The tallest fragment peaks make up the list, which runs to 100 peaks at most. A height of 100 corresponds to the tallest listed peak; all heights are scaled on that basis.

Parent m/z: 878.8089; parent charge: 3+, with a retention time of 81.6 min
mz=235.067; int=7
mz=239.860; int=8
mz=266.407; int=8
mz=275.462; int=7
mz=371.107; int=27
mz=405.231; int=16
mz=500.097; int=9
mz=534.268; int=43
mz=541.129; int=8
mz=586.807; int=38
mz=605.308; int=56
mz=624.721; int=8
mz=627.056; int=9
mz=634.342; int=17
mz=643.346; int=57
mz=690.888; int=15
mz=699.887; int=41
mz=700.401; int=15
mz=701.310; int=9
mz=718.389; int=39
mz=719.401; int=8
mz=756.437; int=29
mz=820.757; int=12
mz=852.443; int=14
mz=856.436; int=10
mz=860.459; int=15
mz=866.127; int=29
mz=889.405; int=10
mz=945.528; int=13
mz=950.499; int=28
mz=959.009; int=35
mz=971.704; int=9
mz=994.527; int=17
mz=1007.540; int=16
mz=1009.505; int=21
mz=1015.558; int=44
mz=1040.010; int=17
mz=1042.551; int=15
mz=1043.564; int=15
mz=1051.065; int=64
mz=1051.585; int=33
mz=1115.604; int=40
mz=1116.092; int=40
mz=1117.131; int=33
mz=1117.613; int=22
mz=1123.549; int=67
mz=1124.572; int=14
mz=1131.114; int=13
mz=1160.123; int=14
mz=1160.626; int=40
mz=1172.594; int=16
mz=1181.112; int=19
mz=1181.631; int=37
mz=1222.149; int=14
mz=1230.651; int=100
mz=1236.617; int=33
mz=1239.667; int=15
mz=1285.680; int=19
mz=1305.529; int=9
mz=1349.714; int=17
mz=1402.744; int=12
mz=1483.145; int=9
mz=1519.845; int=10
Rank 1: QFLNRDDIGIILINQYIAEMVR
Estimated confidence: high, 99%
Other candidates: -
Formula: C118H192N32O34S
Explained intensity: 60%
Cleavages seen: 12 of 21
Protein match: V-type proton ATPase subunit F (ATP6V1F, Q16864)
Protein positions: 54-75
Organism: Homo sapiens
Measured neutral mass: 2633.405 Da
Order not fixed by the main ion series: Q1-D7, I8-I10, Q15-Y16
Fragment annotation: y(3) = 405.23, y(4) = 534.27, b(10)^2+ = 586.81, y(5) = 605.31, b(11)-H2O^2+ = 634.34, b(11)^2+ = 643.35, b(12)-H2O^2+ = 690.89, b(12)^2+ = 699.89, y(6) = 718.39, b(13)^2+ = 756.44, b(7) = 889.41, b(16)-NH3^2+ = 950.50, b(16)^2+ = 959.01, y(8) = 1009.51, b(17)^2+ = 1015.56, b(18)-NH3^2+ = 1042.55, b(18)^2+ = 1051.07, b(19)^2+ = 1115.60, y(9) = 1123.55, b(10) = 1172.59, b(20)^2+ = 1181.11, b(21)-NH3^2+ = 1222.15, b(21)^2+ = 1230.65, y(10) = 1236.62, b(11) = 1285.68, y(11) = 1349.71

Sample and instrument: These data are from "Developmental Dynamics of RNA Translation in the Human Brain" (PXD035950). The material is from Homo sapiens. Protein cleavage by trypsin. Mass spectrometer LTQ Orbitrap Velos, fragmentation CID.